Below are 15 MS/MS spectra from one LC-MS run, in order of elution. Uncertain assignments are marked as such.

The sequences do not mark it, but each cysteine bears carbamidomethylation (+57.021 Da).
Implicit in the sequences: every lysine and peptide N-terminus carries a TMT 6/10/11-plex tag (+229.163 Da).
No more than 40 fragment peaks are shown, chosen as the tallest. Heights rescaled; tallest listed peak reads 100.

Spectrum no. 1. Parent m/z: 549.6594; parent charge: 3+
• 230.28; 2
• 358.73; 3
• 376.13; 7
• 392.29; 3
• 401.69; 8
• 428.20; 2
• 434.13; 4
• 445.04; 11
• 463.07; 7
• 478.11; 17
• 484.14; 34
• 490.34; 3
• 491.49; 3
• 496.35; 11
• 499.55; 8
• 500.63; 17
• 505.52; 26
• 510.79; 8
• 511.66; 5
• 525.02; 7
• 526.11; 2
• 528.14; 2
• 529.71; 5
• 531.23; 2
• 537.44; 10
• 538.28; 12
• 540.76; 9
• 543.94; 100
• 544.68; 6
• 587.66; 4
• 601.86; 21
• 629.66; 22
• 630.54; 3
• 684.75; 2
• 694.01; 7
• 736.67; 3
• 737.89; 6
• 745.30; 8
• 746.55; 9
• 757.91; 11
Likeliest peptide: unidentified

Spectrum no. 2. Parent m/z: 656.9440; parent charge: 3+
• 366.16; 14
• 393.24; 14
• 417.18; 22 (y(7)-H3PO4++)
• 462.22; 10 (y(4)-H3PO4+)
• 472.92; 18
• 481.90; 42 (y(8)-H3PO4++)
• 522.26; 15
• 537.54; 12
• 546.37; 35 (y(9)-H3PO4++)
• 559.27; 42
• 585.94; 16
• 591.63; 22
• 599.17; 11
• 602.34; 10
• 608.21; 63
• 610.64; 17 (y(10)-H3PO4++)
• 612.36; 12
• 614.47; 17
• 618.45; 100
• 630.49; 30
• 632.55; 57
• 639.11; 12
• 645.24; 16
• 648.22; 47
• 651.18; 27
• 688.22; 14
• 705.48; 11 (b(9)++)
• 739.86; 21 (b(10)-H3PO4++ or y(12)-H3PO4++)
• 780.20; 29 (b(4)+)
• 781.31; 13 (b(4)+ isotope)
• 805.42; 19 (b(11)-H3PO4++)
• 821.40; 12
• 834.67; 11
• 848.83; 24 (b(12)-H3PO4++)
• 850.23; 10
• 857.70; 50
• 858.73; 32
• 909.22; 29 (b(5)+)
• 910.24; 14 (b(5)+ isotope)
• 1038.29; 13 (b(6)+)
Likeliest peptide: YEEEEEQSRS(ph)MSR (prob. 45%) or YEEEEEQSRSMS(ph)R (prob. 35%) or YEEEEEQS(ph)RSMSR (prob. 15%)
The peaks do not settle the modification site.

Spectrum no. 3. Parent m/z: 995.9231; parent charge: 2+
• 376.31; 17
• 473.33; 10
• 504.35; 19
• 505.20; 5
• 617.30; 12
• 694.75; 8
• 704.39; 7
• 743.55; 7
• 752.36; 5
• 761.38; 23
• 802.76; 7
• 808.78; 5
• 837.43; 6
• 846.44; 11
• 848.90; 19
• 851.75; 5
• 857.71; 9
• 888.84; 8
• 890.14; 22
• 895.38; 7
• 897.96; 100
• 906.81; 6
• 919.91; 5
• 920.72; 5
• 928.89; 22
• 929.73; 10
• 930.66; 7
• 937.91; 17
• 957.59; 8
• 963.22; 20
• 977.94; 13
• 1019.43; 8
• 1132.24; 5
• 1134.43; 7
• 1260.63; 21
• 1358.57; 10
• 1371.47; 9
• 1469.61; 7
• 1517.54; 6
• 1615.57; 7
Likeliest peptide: unidentified

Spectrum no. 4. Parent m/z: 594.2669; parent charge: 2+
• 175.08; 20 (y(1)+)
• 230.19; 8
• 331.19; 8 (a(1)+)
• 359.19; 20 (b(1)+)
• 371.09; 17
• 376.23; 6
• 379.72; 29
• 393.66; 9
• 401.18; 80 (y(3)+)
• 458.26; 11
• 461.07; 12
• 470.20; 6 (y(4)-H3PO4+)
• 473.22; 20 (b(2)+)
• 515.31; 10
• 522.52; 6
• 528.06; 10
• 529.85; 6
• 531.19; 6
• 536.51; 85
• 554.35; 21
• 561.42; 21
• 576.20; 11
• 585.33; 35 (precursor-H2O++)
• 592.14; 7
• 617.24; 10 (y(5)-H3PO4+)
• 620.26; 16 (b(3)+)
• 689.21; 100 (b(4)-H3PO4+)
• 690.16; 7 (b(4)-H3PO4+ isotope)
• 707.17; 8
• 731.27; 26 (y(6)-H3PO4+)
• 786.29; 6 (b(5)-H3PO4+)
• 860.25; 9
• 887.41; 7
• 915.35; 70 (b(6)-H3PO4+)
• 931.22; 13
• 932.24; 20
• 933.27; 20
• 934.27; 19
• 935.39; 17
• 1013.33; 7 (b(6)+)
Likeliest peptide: ENFS(ph)PER (prob. 90%)

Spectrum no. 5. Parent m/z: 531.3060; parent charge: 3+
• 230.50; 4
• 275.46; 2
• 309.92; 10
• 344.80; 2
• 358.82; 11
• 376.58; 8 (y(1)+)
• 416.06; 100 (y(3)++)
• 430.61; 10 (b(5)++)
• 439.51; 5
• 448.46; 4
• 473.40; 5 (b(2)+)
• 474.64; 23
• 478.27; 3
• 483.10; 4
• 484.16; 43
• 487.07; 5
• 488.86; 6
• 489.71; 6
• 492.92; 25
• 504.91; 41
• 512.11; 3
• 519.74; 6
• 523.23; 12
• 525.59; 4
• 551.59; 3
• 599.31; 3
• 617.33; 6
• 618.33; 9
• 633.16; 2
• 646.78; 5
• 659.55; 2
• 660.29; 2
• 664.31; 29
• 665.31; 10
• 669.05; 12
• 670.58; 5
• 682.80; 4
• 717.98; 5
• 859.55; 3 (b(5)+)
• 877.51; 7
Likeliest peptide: ENCEPKK (prob. 75%)

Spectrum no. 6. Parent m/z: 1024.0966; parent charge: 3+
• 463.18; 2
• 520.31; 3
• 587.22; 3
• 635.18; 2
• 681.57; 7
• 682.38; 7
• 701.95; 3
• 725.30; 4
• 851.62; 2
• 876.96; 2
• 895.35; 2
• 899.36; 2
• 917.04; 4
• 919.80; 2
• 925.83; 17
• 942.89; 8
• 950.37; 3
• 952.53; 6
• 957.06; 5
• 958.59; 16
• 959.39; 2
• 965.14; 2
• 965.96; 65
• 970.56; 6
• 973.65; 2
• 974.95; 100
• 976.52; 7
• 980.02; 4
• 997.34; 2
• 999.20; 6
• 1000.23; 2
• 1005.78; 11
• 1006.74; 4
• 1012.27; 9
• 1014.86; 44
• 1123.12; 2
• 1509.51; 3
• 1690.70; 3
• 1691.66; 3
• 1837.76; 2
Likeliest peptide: unidentified

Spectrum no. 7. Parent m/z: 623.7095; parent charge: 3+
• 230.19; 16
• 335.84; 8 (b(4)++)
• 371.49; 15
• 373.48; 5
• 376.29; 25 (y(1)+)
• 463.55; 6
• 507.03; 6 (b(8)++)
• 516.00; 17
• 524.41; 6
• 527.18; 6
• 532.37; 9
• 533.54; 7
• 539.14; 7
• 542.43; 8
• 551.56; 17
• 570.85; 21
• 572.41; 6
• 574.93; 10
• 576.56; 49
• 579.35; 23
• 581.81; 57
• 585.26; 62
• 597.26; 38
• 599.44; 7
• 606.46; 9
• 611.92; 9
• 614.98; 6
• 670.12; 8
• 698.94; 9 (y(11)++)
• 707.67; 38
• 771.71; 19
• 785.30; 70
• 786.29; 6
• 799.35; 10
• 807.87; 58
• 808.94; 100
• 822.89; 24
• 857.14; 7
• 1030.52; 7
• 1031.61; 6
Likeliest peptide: EDVPPGTSILRVK (prob. 35%)

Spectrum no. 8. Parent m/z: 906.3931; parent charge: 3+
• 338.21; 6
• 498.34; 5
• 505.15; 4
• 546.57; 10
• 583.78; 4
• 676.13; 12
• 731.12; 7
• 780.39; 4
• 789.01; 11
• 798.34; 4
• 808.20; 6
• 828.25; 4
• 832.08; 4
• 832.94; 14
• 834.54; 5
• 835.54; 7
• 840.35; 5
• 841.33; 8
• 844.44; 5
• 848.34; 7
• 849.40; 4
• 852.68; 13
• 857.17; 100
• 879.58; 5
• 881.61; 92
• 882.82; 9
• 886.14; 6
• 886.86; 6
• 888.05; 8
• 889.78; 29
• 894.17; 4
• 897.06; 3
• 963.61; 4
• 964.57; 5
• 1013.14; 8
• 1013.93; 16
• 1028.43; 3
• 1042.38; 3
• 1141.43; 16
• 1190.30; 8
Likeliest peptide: no peptide assigned

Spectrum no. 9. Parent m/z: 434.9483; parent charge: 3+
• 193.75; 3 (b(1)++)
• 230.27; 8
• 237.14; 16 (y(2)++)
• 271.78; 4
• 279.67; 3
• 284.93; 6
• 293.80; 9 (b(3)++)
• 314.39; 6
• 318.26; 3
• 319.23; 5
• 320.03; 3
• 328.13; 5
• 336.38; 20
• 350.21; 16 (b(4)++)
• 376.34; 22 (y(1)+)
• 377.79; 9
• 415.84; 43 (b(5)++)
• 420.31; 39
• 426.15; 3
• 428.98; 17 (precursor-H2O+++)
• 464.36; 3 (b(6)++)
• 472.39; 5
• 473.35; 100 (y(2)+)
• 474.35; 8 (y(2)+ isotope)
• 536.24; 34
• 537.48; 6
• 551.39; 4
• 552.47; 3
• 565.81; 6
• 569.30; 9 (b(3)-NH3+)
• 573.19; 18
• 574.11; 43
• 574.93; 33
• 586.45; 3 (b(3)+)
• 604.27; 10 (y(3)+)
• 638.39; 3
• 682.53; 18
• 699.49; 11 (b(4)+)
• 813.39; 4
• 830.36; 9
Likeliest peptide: RVTIMPK (prob. 90%)

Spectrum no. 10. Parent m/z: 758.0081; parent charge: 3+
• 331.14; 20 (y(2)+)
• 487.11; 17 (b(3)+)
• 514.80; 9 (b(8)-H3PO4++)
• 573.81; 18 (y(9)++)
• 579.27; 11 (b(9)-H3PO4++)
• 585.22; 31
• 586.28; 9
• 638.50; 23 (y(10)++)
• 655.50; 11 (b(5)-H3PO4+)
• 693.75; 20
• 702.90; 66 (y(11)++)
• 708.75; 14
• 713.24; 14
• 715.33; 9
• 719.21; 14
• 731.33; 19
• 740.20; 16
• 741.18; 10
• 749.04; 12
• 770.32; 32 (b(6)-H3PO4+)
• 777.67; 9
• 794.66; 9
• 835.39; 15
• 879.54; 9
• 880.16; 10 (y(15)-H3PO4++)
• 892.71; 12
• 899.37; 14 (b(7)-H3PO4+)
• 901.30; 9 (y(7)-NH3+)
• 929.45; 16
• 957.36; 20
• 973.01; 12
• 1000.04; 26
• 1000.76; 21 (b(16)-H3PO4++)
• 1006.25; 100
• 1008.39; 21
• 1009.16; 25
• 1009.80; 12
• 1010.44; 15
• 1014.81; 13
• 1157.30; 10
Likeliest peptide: SVAVS(ph)DEEEVEEEAERR (prob. 98%)

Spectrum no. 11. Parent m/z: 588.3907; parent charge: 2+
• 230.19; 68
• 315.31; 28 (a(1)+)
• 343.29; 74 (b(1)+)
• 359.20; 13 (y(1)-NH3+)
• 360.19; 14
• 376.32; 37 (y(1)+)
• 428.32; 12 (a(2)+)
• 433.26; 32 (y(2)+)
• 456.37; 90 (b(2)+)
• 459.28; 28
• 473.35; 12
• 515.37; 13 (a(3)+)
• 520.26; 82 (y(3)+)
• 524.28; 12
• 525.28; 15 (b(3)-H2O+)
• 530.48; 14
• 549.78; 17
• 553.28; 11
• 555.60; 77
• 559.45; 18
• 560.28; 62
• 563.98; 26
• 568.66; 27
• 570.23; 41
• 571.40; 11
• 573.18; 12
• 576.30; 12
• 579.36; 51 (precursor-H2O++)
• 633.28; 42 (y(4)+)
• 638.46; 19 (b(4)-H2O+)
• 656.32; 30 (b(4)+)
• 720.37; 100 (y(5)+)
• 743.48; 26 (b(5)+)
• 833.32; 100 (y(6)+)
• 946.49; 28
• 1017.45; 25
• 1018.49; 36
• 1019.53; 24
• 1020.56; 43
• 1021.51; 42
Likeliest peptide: LLSISGK (prob. 70%) or LLSLSGK (prob. 25%)
Leucine and isoleucine cannot be told apart here.

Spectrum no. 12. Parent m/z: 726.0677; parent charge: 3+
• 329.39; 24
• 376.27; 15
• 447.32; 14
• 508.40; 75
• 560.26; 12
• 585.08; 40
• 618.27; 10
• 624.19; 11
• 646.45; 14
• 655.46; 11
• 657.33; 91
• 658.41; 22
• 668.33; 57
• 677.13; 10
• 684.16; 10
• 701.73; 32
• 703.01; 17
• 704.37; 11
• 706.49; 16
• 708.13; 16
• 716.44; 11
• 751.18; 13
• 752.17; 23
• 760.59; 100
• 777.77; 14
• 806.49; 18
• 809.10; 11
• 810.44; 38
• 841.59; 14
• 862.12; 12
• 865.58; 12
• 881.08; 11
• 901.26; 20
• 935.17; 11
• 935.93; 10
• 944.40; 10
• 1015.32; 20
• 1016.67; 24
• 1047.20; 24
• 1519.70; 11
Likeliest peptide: no confident match

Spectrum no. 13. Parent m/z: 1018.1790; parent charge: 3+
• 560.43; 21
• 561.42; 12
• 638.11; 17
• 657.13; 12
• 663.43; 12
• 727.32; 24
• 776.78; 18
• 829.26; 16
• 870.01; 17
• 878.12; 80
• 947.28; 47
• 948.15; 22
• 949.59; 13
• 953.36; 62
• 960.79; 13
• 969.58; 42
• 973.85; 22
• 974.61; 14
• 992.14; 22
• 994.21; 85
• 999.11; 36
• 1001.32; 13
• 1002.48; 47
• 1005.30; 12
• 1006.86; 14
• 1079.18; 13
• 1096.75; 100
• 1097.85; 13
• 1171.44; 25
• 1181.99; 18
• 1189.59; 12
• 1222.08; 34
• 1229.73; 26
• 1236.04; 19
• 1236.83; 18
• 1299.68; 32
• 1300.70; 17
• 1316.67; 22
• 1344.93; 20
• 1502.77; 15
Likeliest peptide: unidentified

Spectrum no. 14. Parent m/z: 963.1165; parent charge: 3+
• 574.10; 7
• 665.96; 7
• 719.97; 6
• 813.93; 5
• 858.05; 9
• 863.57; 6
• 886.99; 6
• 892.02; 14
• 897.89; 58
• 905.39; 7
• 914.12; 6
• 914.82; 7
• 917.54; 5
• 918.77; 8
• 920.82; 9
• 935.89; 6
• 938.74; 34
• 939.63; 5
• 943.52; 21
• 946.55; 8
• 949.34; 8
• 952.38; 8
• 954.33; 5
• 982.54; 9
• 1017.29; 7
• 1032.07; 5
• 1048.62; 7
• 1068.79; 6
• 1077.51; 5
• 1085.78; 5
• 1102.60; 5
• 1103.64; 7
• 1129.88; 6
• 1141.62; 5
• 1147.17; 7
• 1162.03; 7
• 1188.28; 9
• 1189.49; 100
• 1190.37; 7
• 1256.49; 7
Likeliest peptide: unknown

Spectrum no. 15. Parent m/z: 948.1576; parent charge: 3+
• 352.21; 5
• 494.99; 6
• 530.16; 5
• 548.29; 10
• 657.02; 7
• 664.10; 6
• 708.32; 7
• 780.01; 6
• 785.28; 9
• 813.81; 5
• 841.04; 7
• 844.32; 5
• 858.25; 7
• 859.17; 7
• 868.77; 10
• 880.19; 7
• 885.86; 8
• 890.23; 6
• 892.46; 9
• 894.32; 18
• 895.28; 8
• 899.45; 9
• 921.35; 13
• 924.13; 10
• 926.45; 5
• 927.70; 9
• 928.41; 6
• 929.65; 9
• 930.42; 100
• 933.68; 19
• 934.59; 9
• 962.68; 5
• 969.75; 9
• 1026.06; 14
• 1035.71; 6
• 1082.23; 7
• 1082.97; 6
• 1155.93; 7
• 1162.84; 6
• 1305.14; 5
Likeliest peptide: unknown

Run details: The sample was taken from Homo sapiens. The proteins had been digested by trypsin. Acquisition details: instrument Orbitrap Fusion Lumos, fragmentation CID. Fragment tolerance: 0.5 m/z.